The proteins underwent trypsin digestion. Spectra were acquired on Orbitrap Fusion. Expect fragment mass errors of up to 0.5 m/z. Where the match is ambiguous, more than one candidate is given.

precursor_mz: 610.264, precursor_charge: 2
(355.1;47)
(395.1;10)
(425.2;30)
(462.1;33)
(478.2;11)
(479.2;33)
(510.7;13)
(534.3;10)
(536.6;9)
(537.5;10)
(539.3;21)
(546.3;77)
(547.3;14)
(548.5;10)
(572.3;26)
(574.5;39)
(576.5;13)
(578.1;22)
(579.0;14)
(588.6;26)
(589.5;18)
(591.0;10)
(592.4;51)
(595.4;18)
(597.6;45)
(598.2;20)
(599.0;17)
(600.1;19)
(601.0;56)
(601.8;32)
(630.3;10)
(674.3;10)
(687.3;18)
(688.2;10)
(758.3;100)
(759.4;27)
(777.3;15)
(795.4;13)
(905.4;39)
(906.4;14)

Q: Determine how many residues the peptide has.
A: It contains 10 residues.

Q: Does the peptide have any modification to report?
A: The answer is yes: oxidation on M4.

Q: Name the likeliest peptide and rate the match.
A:
* AGWM(+15.99)ADFSYR (99%)

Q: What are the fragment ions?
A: y(3) = 425.2; y(4) = 572.3; y(5) = 687.3; y(6) = 758.3; y(7) = 905.4; y(8)^2 = 546.3; b(4) = 462.1; b(7) = 795.4; b(7)-H2O = 777.3; precursor-H2O^2 = 601.0; y(5) 13C = 688.2; y(6) 13C = 759.4; y(7) 13C = 906.4

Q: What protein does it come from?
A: Cupin type-1 domain-containing protein (KP509_05G089500, A0A8T2USR6), residues 268 to 277; it is shared, with other genes numbering 9.